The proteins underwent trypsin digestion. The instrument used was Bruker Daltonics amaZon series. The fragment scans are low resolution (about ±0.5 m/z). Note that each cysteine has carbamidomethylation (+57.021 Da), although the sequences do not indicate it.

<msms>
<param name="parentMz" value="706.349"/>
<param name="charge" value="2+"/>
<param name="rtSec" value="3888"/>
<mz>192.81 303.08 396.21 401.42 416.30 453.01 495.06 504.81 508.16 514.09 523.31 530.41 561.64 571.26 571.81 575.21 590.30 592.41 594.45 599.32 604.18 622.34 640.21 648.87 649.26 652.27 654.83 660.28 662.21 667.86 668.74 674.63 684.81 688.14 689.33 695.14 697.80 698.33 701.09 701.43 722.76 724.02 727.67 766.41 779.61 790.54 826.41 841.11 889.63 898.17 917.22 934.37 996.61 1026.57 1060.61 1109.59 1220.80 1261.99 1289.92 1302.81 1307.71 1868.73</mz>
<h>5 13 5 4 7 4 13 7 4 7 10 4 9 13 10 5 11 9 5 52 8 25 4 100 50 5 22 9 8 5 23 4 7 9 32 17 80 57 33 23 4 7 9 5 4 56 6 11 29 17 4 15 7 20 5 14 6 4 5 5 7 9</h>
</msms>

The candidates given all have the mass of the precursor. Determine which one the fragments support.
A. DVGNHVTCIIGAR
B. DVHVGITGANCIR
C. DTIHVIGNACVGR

Select A (DVGNHVTCIIGAR).

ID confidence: 0.99
Annotated peaks: y3 (303.08) | y4 (416.30) | y9-H2O 2+ (504.81) | y9 2+ (514.09) | b5 (523.31) | y10 2+ (571.26) | y11-H2O 2+ (590.30) | a6 (594.45) | y11 2+ (599.32) | b6-H2O (604.18) | b6 (622.34) | y12 2+ (648.87) | y6 (689.33) | precursor-H2O 2+ (697.80) | precursor-NH3 2+ (698.33) | y7 (790.54) | y8 (889.63) | b9 (996.61) | y9 (1026.57) | b10 (1109.59) | b12-NH3 (1220.80)